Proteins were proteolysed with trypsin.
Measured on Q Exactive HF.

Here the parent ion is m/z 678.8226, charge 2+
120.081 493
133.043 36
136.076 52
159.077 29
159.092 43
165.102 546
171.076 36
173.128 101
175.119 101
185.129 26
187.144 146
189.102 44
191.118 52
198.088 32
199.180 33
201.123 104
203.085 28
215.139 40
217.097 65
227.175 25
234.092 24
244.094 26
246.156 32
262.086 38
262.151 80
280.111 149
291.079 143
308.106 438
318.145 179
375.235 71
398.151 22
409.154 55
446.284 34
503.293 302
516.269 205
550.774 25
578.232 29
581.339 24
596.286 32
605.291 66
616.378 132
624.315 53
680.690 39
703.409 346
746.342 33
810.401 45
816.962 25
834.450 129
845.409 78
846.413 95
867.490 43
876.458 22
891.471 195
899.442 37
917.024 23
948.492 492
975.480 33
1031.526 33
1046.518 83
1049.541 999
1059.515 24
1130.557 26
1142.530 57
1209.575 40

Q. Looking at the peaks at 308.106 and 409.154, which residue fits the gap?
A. With a residue mass of 101.048, threonine (T) matches the gap of 101.048.

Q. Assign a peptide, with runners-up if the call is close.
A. FC(+57.02)TGGMSLGALSR (99%)

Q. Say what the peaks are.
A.
imm F 120.081
imm C(cam) 133.043
internal-TG 159.077
internal-SL-CO 173.128
y1 175.119
internal-AL 185.129
internal-SL 201.123
internal-C(+57.02)T-CO 234.092
internal-C(+57.02)T 262.086
y2 262.151
a2 280.111
b2 308.106
y3 375.235
b3 409.154
y5 503.293
y11-H2O 2+ 516.269
y12-H2O 2+ 596.286
y12 2+ 605.291
y6 616.378
y7 703.409
y8 834.450
y9 891.471
y10 948.492
y11-H2O 1031.526
y11 1049.541
y12 1209.575

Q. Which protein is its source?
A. Ferredoxin-dependent glutamate synthase 2 (gltS, P55038), residues 906 to 918.